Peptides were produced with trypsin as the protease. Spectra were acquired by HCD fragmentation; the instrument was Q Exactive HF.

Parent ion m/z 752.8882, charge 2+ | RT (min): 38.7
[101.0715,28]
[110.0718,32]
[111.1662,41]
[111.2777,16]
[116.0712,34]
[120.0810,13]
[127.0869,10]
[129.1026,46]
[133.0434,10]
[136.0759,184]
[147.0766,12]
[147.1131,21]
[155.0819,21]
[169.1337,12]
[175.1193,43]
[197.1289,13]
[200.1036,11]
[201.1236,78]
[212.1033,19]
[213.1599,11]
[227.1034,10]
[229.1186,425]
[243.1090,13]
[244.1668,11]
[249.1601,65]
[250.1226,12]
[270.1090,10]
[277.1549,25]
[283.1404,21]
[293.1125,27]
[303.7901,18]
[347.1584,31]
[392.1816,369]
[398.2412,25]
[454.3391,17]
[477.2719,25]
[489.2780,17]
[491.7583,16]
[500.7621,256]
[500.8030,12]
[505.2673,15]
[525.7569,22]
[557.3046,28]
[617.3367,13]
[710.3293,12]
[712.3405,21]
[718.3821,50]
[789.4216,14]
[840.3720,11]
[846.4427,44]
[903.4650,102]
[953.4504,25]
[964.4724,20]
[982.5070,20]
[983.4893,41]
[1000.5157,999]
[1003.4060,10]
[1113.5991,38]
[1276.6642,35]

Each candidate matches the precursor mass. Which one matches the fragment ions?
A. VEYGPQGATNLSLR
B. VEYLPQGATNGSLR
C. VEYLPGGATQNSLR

C, peptide VEYLPGGATQNSLR.

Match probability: 0.90
Assigned peaks: imm. Q (101.07), int(PG-CO) (127.09), imm. Y (136.08), int(PG) (155.08), y1 (175.12), a2 (201.12), int(PGG) (212.10), b2 (229.12), int(QN) (243.11), int(YL-CO) (249.16), int(YL) (277.15), int(PGGA) (283.14), int(EY) (293.11), b3 (392.18), a4 (477.27), y4 (489.28), y10-H2O^2+ (491.76), y10^2+ (500.76), b4 (505.27), y11^2+ (557.30), y5 (617.34), y6 (718.38), y7 (789.42), y8 (846.44), y9 (903.47), y10-H2O (982.51), y10-NH3 (983.49), y10 (1000.52), y11 (1113.60), y12 (1276.66)